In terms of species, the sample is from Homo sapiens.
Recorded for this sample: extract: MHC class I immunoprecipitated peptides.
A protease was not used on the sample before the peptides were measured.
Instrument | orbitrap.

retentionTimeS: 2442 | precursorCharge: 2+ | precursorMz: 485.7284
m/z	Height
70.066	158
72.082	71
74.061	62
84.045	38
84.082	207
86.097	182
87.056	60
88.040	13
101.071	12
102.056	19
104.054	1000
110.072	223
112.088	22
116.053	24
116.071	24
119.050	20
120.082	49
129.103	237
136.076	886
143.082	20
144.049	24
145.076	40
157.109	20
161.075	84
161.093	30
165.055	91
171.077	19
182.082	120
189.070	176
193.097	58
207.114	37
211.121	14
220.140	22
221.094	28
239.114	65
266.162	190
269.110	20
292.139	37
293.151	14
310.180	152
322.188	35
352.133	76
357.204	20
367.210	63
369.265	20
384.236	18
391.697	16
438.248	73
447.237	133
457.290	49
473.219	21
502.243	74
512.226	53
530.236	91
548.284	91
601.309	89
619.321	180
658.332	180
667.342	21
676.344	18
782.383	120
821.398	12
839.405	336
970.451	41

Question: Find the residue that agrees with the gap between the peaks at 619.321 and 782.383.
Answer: Spacing 163.062 -> tyrosine (Y), residue mass 163.063.

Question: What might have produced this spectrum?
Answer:
1) MGYATHKY, 99%

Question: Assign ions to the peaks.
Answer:
182.08  y1
310.18  y2
447.24  y3
548.28  y4
619.32  y5
782.38  y6
391.70  y6^2+
839.41  y7
189.07  b2
352.13  b3
293.15  y2-NH3
601.31  y5-H2O
821.40  y7-H2O
161.08  a2
970.45  precursor
193.10  GY-CO internal
211.12  TH-CO internal
221.09  GY internal
239.11  TH internal
266.16  HK internal
367.21  THK internal
438.25  ATHK internal
473.22  YATH internal
74.06  immonium T
84.08  immonium K-NH3
104.05  immonium M
110.07  immonium H
136.08  immonium Y

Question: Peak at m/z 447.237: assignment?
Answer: At m/z 447.237: y3, corresponding to the last 3 residues (HKY), charge 1+.